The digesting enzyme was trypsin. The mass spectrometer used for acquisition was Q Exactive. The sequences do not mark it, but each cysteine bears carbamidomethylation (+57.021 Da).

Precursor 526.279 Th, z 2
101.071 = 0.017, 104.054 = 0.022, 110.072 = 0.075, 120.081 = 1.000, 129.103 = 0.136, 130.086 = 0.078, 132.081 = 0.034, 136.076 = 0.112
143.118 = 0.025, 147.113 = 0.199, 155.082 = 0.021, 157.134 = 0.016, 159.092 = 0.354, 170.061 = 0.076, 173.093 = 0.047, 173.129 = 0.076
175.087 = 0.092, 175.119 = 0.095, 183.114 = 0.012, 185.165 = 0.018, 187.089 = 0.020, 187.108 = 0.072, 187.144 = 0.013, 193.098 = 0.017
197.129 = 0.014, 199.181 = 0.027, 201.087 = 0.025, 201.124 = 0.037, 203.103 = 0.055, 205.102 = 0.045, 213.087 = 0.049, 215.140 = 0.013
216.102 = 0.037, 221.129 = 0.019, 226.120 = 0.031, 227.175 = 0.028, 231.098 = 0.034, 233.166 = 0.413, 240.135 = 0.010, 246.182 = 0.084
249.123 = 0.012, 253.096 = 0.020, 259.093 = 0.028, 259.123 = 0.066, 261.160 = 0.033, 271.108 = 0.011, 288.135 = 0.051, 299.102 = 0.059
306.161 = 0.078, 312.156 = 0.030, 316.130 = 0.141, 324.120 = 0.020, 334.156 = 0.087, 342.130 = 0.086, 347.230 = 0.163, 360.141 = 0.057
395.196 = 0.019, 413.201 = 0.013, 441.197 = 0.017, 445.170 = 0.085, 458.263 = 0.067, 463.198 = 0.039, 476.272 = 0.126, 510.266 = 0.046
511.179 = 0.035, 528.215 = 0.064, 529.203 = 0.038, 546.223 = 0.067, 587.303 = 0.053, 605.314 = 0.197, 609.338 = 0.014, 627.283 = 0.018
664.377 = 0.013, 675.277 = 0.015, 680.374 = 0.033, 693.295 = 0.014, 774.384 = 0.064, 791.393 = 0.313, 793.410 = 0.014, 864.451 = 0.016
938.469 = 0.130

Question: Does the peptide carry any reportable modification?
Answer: No.

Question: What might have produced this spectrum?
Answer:
1. IFWEETVK - 0.99

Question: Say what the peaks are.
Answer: 120.081 [immonium F]; 129.103 [y1-H2O]; 130.086 [y1-NH3]; 147.113 [y1]; 159.092 [immonium W]; 173.129 [int TV-CO]; 183.114 [int TV-H2O]; 201.124 [int TV]; 203.103 [int ET-CO]; 213.087 [int ET-H2O]; 231.098 [int ET]; 233.166 [a2]; 246.182 [y2]; 259.093 [int EE]; 261.160 [b2]; 288.135 [int WE-CO]; 306.161 [int FW-CO]; 316.130 [int WE]; 334.156 [int FW]; 342.130 [int EET-H2O]; 347.230 [y3]; 360.141 [int EET]; 445.170 [int WEE]; 458.263 [y4-H2O]; 463.198 [int FWE]; 476.272 [y4]; 546.223 [int WEET]; 587.303 [y5-H2O]; 605.314 [y5]; 791.393 [y6]; 938.469 [y7]